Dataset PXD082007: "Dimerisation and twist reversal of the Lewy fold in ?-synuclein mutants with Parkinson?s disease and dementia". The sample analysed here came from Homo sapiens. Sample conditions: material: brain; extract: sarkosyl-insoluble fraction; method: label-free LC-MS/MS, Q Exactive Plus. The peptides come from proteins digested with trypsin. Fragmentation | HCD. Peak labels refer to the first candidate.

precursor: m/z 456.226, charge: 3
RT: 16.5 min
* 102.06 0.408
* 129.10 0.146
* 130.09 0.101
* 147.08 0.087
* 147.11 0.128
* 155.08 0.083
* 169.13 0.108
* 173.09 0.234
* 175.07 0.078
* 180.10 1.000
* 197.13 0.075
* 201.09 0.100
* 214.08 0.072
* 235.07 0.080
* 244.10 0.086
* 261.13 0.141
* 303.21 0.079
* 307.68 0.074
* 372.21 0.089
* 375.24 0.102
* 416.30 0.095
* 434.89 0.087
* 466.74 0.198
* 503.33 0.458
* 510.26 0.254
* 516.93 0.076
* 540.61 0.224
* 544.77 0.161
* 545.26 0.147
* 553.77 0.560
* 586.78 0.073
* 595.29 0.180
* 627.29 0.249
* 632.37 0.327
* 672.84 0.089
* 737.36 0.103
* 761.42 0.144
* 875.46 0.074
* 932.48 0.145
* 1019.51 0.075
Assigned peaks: 147.11 -> y1+ | 303.21 -> y2+ | 416.30 -> y3+ | 503.33 -> y4+ | 632.37 -> y5+ | 761.42 -> y6+ | 875.46 -> y7+ | 932.48 -> y8+ | 466.74 -> y8++ | 1019.51 -> y9+ | 510.26 -> y9++ | 553.77 -> y10++ | 627.29 -> y11++ | 261.13 -> b2+ | 129.10 -> y1-H2O+ | 130.09 -> y1-NH3+ | 307.68 -> y5-H2O++ | 372.21 -> y6-H2O++ | 544.77 -> y10-H2O++ | 545.26 -> y10-NH3++ | 595.29 -> y11-CH4SO++ | 197.13 -> b2-CH4SO+ | 434.89 -> prec-CH4SO+++ | 147.08 -> int. SS-CO | 175.07 -> int. SS | 235.07 -> int. M(ox)S | 102.06 -> Imm-E
Rank 1: LM(ox)SSGNEESLRK [0.99]
Molecular formula: C54H95N17O22S
Explained intensity: 66%
Bonds covered: 11 of 11
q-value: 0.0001
Observed mass: 1365.656 Da